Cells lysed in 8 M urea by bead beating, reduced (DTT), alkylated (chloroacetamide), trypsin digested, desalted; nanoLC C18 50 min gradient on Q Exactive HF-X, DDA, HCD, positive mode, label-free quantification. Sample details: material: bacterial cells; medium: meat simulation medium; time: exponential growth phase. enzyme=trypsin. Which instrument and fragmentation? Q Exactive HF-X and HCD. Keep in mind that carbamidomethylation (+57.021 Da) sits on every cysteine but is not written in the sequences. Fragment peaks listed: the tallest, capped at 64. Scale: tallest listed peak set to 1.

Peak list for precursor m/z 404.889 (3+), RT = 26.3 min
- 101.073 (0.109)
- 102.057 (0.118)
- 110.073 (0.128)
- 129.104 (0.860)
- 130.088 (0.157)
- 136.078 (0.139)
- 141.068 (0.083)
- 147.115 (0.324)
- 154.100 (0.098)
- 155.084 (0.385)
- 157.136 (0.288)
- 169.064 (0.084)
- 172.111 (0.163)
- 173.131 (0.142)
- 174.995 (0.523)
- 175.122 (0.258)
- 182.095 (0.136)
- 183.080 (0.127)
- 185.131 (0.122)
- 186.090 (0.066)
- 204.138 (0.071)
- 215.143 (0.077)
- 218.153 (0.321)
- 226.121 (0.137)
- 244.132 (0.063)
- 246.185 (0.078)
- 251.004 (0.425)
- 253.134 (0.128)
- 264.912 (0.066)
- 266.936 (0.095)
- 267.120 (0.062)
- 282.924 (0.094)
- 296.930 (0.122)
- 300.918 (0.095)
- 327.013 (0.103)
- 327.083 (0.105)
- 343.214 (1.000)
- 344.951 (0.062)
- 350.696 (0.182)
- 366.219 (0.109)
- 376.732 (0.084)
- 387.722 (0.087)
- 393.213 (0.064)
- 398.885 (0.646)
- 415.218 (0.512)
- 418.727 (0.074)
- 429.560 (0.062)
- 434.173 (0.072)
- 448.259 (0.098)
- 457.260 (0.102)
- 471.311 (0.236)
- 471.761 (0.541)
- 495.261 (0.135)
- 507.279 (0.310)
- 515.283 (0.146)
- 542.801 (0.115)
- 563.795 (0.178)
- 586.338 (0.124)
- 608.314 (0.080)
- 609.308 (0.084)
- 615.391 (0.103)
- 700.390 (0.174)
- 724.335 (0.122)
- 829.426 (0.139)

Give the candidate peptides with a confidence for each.
QAALENDKPAR
Reliability: secure

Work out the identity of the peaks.
101.073 [a1], 102.057 [imm(E)], 157.136 [int AL-CO], 172.111 [y3 2+], 175.122 [y1], 182.095 [b2-H2O], 183.080 [b2-NH3], 185.131 [int AL], 244.132 [int DK], 253.134 [b3-H2O], 343.214 [y3], 350.696 [y6 2+], 366.219 [b4-H2O], 398.885 [precursor-H2O 3+], 415.218 [y7 2+], 471.311 [y4], 471.761 [y8 2+], 495.261 [b5-H2O], 507.279 [y9 2+], 542.801 [y10 2+], 586.338 [y5], 609.308 [b6-H2O], 700.390 [y6], 724.335 [b7-H2O], 829.426 [y7]

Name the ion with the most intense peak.
m/z 343.214 corresponds to y3, i.e. the last 3 residues (PAR), charge 1+.

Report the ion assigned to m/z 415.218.
The signal at m/z 415.218 corresponds to y7 2+, namely the last 7 residues (ENDKPAR), charge 2+.

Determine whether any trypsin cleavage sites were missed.
No missed sites.